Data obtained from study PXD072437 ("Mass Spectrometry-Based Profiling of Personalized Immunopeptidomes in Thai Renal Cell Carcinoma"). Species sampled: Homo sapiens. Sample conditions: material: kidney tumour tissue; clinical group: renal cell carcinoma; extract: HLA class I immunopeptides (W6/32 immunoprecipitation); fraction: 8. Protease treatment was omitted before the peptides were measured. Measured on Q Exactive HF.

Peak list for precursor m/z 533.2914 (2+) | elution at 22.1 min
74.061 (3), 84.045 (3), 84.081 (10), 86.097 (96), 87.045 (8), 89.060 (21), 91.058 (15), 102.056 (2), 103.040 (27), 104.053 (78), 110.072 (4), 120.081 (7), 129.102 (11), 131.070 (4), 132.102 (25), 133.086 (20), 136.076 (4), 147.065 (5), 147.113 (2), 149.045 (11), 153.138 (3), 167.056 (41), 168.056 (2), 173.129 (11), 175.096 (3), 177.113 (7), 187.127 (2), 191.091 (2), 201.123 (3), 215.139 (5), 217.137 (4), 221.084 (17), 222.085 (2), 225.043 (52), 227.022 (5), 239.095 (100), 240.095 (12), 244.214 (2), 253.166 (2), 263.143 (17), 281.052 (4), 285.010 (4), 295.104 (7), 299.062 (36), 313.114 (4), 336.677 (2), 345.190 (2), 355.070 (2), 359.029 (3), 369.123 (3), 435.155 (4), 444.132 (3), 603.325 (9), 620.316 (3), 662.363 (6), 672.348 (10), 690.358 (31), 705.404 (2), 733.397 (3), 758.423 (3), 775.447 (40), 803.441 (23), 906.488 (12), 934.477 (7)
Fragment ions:
* 84.045 = E-H2O immonium
* 86.097 = L/I immonium
* 102.056 = E immonium
* 104.053 = M immonium
* 120.081 = F immonium
* 132.102 = y1
* 253.166 = b2-NH3
* 263.143 = y2
* 336.677 = b6-H2O++
* 603.325 = b5
* 662.363 = a6
* 672.348 = b6-H2O
* 690.358 = b6
* 775.447 = a7
* 803.441 = b7
* 906.488 = a8
* 934.477 = b8
Matches:
* RIFGESIMI (probable, 95%)
Monoisotopic mass: 1064.5689 Da | Backbone bonds with an ion: 4 of 8 | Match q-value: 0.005 | Source protein: Nucleoporin NUP35 (NUP35, Q8NFH5)